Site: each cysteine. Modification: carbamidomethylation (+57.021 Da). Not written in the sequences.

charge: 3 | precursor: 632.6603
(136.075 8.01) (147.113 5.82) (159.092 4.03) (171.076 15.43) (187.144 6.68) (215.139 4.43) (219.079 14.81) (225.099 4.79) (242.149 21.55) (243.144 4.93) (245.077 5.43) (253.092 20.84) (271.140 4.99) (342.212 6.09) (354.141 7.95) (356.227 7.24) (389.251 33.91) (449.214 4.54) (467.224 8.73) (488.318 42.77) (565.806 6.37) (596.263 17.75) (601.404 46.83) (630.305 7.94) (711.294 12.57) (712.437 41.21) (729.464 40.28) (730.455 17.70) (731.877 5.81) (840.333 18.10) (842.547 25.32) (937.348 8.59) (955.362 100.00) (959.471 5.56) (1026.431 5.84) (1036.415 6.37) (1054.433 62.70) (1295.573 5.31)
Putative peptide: DHTLEDEDVIQIVK[GG]K
Estimated confidence: secure, 99%
PTMs: a diglycine remnant of ubiquitin on K14; Chemical formula: C81H134N22O30; Mass error: -2.4 ppm; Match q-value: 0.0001; Source protein: Developmentally-regulated GTP-binding protein 1 (Drg1, P32233); Position in protein: 353-367; Order not shown by the fragments: D1-H2
Fragment matches:
* 955.362 = b8
* 1054.433 = b9
* 601.404 = y4
* 488.318 = y3
* 712.437 = y5-NH3
* 729.464 = y5
* 389.251 = y2
* 842.547 = y6
* 242.149 = internal IQ
* 253.092 = b2
* 840.333 = b7
* 596.263 = b5
* 711.294 = b6
* 467.224 = b4
* 937.348 = b8-H2O
* 354.141 = b3
* 187.144 = internal TL-CO
* 1036.415 = b9-H2O
* 342.212 = internal VK[GG]
* 1026.431 = a9
* 147.113 = y1
* 245.077 = internal ED
* 1295.573 = b11
* 225.099 = a2
* 449.214 = b4-H2O
* 215.139 = internal TL

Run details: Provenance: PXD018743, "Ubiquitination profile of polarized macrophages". Sample: Mus musculus. Sample conditions: material: macrophages; treatment: interleukin-4; extract: K-ε-GG ubiquitin remnant peptide enrichment. The protease here was trypsin. These are HCD spectra acquired on Q Exactive.